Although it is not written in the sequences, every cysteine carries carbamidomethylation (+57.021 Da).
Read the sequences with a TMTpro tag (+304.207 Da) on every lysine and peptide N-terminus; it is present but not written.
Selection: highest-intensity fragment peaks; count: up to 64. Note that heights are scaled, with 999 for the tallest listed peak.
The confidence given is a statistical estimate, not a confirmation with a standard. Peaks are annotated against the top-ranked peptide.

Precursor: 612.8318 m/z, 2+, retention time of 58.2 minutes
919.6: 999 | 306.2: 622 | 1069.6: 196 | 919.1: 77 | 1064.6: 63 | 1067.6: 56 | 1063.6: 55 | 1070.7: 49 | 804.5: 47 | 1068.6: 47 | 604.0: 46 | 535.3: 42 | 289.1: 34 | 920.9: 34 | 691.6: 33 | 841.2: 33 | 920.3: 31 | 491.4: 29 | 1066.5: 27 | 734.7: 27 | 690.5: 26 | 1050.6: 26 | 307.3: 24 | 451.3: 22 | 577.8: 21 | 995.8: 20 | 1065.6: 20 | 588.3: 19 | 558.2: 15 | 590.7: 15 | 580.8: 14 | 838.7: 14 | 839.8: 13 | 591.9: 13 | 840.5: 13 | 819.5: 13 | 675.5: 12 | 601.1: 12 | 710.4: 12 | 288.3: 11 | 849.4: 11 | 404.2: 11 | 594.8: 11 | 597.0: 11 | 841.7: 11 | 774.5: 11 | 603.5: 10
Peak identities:
919.6,b(6)
306.2,y(2)
804.5,b(5)
604.0,precursor-H2O++
535.3,b(2)
289.1,y(2)-NH3
690.5,y(6)
1050.6,b(7)
Rank 1: TEGVIDMR - 0.99
Formula: C45[13C]7H90N12[15N]2O17S
Calculated mass: 1223.6505 Da
Precursor error: -1.2 ppm
Matched intensity: 62%
Bonds covered: 4 of 7
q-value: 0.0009
From protein: Potassium voltage-gated channel subfamily B member 1 (Kcnb1, Q03717)

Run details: The sample was taken from Mus musculus. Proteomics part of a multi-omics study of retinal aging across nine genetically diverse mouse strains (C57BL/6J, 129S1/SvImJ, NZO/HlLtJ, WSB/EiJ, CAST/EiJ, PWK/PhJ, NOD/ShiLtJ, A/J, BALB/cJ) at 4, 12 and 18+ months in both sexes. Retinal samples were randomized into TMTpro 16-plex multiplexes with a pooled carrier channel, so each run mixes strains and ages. The sample: material: retina; mixed conditions: nine mouse strains at 4, 12 and 18 months, both sexes, plus pooled carrier channel. enzyme=trypsin. Mass spectrometer: Orbitrap Eclipse. Fragmentation method: CID. Fragment m/z values are accurate only to about 0.5.